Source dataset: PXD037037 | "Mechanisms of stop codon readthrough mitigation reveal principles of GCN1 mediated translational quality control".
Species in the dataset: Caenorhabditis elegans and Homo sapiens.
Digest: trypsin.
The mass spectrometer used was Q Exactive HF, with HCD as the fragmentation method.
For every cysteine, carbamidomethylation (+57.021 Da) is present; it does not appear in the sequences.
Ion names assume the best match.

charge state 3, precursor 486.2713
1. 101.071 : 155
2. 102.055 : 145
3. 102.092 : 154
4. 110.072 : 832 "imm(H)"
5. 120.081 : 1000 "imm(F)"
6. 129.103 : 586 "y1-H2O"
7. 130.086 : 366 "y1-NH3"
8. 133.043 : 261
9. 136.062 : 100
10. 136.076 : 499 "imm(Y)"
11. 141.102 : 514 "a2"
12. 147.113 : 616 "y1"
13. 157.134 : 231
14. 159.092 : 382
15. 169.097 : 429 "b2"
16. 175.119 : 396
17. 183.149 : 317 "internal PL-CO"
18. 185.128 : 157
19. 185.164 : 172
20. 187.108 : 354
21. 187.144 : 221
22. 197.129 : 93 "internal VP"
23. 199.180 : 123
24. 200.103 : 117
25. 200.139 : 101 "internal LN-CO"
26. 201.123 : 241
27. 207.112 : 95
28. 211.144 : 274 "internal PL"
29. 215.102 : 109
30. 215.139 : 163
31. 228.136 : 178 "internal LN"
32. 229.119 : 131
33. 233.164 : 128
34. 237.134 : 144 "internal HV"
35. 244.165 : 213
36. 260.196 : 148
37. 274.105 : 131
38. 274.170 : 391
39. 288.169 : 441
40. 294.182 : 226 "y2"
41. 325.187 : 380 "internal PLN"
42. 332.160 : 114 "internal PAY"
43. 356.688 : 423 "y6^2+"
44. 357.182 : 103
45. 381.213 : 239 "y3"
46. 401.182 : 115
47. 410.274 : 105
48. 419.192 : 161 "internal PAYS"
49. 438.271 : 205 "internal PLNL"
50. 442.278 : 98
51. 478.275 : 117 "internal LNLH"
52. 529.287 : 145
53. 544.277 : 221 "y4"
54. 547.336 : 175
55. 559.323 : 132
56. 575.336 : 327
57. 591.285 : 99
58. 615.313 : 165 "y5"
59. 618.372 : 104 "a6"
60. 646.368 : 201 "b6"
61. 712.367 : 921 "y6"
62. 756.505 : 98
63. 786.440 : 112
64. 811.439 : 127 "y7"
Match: APLNLHVPAYSFK, probability 0.99
Modified residues: none
Monoisotopic mass: 1455.7874 Da
Precursor mass error: +3.2 ppm
Backbone bonds with an ion: 8 of 12
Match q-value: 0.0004
Protein match: Cytochrome b-c1 complex subunit Rieske, mitochondrial (isp-1, O44512)
Taxon: Caenorhabditis elegans
Termini: one end was not made by the enzyme
Order not shown by the fragments: A1-P2, L3-H6